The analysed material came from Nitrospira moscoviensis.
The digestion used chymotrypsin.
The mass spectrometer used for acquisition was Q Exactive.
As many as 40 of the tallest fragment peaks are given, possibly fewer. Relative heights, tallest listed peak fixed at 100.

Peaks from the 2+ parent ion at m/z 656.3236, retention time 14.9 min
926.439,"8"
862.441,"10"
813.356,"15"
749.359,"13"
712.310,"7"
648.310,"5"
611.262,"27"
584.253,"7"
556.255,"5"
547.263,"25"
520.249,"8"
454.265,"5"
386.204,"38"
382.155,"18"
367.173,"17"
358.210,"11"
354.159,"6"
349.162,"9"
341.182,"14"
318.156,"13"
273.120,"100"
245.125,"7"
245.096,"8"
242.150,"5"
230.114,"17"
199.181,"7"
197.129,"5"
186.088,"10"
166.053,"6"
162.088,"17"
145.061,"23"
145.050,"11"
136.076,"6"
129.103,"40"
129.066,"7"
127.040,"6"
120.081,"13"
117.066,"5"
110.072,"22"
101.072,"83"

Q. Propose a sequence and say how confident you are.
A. SGQLITTPM[+15.9949]HPN
Match confidence: confident, 99%

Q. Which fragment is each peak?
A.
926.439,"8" [y8]
862.441,"10" [y8-CH4SO]
813.356,"15" [y7]
749.359,"13" [y7-CH4SO]
712.310,"7" [y6]
648.310,"5" [y6-CH4SO]
611.262,"27" [y5]
584.253,"7" [?]
556.255,"5" [?]
547.263,"25" [y5-CH4SO]
520.249,"8" [?]
454.265,"5" [?]
386.204,"38" [b4]
382.155,"18" [internal-PM[+15.9949]H]
367.173,"17" [y3]
358.210,"11" [a4]
354.159,"6" [?]
349.162,"9" [y3-H2O]
341.182,"14" [?]
318.156,"13" [?]
273.120,"100" [b3]
245.125,"7" [a3]
245.096,"8" [internal-PM[+15.9949]]
242.150,"5" [internal-QL]
230.114,"17" [y2]
199.181,"7" [?]
197.129,"5" [?]
186.088,"10" [internal-GQ]
166.053,"6" [?]
162.088,"17" [?]
145.061,"23" [b2]
145.050,"11" [?]
136.076,"6" [?]
129.103,"40" [?]
129.066,"7" [?]
127.040,"6" [?]
120.081,"13" [?]
117.066,"5" [a2]
110.072,"22" [Imm-H]
101.072,"83" [Imm-Q]